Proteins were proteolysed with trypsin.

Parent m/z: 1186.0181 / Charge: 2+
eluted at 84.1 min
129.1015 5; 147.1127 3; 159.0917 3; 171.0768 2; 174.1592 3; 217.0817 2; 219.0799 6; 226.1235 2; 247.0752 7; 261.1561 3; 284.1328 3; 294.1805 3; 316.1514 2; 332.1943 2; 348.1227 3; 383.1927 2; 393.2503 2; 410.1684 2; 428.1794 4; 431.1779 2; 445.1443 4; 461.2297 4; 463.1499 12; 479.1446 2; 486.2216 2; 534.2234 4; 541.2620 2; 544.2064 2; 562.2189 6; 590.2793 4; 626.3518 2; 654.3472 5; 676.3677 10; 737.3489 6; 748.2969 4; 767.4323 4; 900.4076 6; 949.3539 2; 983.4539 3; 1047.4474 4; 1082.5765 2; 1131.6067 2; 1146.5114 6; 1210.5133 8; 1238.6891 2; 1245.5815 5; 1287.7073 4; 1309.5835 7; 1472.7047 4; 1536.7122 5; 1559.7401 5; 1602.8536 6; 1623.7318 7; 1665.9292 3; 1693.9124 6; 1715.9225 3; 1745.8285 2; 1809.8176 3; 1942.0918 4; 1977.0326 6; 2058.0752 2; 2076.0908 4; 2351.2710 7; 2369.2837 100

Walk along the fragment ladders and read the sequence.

The precursor appears at m/z 1186.0181 with charge 2+; its neutral mass is 2370.022 Da.

From a start of water plus a proton (19.018), the y ions read from the C-terminal end:
y1 147.1127: +128.0949 = K
y2 261.1561: +114.0434 = N
y3 332.1943: +71.0382 = A
y4 461.2297: +129.0354 = E
y5 590.2793: +129.0496 = E
y6 737.3489: +147.0696 = F
y7 900.4076: +163.0587 = Y
y8 1047.4474: +147.0398 = M(+15.99)
y9 1210.5133: +163.0659 = Y
y10 1309.5835: +99.0702 = V
y(n) 1536.7122: +227.1287 = a gap (could be A + R, or L/I + N, or Q + V, in either order)
y(n) 1623.7318: +87.0196 = S
y(n) 1809.8176: +186.0858 = W
Last y -> MH+ (whole peptide): 561.21 = a gap that this step does not resolve

Stepping through the b ions from the N-terminus, beginning from a proton (1.007):
b2 247.0752: +246.0679 = a gap (could be D + M, in either order)
b3 348.1227: +101.0475 = T
b4 463.1499: +115.0272 = D
b5 562.2189: +99.0690 = V
b6 748.2969: +186.0780 = W

These singly charged ions give only part of the sequence: <gap 246.0679>TDVWS<gap 227.1287>VYM[Oxidation]YFEEANK.

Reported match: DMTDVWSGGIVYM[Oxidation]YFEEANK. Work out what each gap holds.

Gap 246.0679 -> DM (246.067)
Gap 227.1287 -> GGI (227.127)
Peptide mass: 2370.018 Da (calculated).

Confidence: confident
Annotated peaks: 129.1015 (y1-H2O), 147.1127 (y1), 159.0917 (Imm-W), 219.0799 (a2), 247.0752 (b2), 261.1561 (y2), 316.1514 (int TDV), 332.1943 (y3), 348.1227 (b3), 445.1443 (b4-H2O), 461.2297 (y4), 463.1499 (b4), 534.2234 (a5), 544.2064 (b5-H2O), 562.2189 (b5), 590.2793 (y5), 737.3489 (y6), 748.2969 (b6), 900.4076 (y7), 983.4539 (y8-CH4SO), 1047.4474 (y8), 1146.5114 (y9-CH4SO), 1210.5133 (y9), 1245.5815 (y10-CH4SO), 1309.5835 (y10), 1472.7047 (y13-CH4SO), 1536.7122 (y13), 1559.7401 (y14-CH4SO), 1623.7318 (y14), 1745.8285 (y15-CH4SO), 1809.8176 (y15)